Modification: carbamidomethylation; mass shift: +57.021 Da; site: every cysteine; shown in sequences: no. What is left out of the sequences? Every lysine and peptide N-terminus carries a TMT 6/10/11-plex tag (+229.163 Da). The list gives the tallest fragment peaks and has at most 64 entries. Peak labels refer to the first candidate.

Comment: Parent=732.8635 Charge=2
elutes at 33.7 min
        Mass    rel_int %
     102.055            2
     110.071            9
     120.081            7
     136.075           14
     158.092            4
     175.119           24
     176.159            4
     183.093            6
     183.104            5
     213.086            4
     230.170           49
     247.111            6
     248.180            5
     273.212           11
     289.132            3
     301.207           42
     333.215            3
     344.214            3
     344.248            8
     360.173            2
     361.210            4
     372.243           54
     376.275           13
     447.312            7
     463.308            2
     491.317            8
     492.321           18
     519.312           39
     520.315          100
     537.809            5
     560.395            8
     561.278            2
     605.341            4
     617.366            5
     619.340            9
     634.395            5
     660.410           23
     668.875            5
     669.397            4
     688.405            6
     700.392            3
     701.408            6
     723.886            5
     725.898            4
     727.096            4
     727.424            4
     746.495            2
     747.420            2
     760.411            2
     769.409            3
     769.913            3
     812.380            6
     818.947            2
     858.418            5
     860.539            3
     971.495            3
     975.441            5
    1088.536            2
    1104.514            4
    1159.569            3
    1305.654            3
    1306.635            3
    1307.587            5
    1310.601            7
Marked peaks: cleaved tag = 230.170, y1 = 175.119, Y immonium = 136.075, b5 = 812.380, b6 = 975.441, y9 = 1104.514, b1 = 361.210, y1-NH3 = 158.092, y2-NH3 = 289.132, a1 = 333.215, b8 = 1159.569, y3-NH3 = 360.173, b7 = 1088.536
Peptide: MSSNYYLAMR - high
Modified residues: only the fixed ones | Chemical formula: C61[13C]4H102N15[15N]O18S2 | Calculated mass: 1463.7104 Da | Mass error: +1.4 ppm | Bond coverage: 6 of 9 | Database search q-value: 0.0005 | Protein match: Uncharacterized protein (E8L03_08700, A0ABX6NEH1) | Position in protein: 1-10 | Species: Oceanidesulfovibrio marinus | Residues whose order the peaks leave open: S2-Y5

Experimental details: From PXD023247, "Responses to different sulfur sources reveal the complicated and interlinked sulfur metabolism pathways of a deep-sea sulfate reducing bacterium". The sample originates from Oceanidesulfovibrio marinus. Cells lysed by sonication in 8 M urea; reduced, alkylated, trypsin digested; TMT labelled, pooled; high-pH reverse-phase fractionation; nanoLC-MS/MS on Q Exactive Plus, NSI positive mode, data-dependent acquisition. The sample: run type: fraction series; strain: CS1; material: cells. Enzyme: trypsin. Recorded with HCD fragmentation (instrument: Q Exactive Plus).